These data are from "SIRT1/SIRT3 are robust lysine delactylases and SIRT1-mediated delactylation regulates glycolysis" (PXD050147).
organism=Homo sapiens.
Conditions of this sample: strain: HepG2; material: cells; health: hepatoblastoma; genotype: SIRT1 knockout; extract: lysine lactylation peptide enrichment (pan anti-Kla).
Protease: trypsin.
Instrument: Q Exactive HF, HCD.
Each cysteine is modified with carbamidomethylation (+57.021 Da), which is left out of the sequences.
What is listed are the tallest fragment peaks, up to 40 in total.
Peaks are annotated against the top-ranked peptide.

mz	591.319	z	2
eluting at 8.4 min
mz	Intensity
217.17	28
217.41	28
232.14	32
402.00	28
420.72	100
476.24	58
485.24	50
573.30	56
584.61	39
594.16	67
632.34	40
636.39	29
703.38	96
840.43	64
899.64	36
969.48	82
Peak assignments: y4 (632.34); y5 +A (703.38); y6 +H (840.43); y6^2 (420.72); y7 +E (969.48); y7^2 (485.24); y7-H2O^2 (476.24)
Proposed peptide: IVEHAEK(+72.02)QR
Probability correct: 0.85
Share of listed intensity explained: 59% | Backbone bonds with an ion: 4 of 8 | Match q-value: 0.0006 | Protein match: Elongation factor-like GTPase 1 (EFL1, Q7Z2Z2) | Organism: Homo sapiens | Observed mass: 1180.623 Da | Order not shown by the fragments: I1-V2, E6-R9